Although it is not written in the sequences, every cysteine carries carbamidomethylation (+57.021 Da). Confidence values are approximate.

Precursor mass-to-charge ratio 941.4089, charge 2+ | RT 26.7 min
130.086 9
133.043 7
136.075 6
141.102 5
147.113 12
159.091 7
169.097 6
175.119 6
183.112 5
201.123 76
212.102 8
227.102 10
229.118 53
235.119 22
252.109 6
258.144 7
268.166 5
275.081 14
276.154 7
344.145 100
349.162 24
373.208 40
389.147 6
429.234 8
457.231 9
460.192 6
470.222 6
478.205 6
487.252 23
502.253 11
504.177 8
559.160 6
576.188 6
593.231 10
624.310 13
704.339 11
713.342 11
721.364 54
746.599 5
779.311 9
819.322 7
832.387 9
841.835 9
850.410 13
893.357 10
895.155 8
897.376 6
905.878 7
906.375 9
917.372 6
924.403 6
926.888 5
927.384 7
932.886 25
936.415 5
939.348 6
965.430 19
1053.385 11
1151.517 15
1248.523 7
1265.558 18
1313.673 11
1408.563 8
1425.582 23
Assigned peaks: 147.113 -> y_1 +K | 276.154 -> y_2 +E | 373.208 -> y_3 +P | 487.252 -> y_4 +N | 624.310 -> y_5 +H | 721.364 -> y_6 +P | 850.410 -> y_7 +E | 965.430 -> y_8 +D | 1151.517 -> y_9 +W | 1265.558 -> y_10 +N | 1425.582 -> y_11 +C | 229.118 -> b_2 +DL | 344.145 -> b_3 +D | 457.231 -> b_4 +I | 917.372 -> b_7 +CNW | 130.086 -> y_1-NH3 | 258.144 -> y_2-H2O | 470.222 -> y_4-NH3 | 704.339 -> y_6-NH3 | 832.387 -> y_7-H2O | 1248.523 -> y_10-NH3 | 1408.563 -> y_11-NH3 | 201.123 -> a_2 | 429.234 -> a_4 | 932.886 -> precursor-NH3²⁺ | 212.102 -> int NP | 227.102 -> int EP | 235.119 -> int PH | 252.109 -> int HN | 275.081 -> int CN | 349.162 -> int PHN | 389.147 -> int DIC | 478.205 -> int EPHN | 576.188 -> int CNWD | 133.043 -> imm. C(cam) | 159.091 -> imm. W
Proposed sequence: DLDICNWDEPHNPEK
Reliability: 0.99
Modified residues: only the fixed ones
Formula: C80H116N22O29S
Precursor error: +1.8 ppm
Share of listed intensity explained: 77%
Backbone bonds with an ion: 13 of 14
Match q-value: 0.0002
Precursor neutral mass: 1880.803 Da
Stretches of unproven order: D1-L2

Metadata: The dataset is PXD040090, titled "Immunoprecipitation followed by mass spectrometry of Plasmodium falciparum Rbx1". The sample was obtained from Plasmodium falciparum 3D7. Sample details: genotype: episomal PfRbx1-myc expression; treatment: Myc-Trap immunoprecipitation; extract: anti-Myc immunoprecipitate eluate. Peptides were generated by digestion with trypsin. Note that the data were acquired on Q Exactive HF with HCD fragmentation.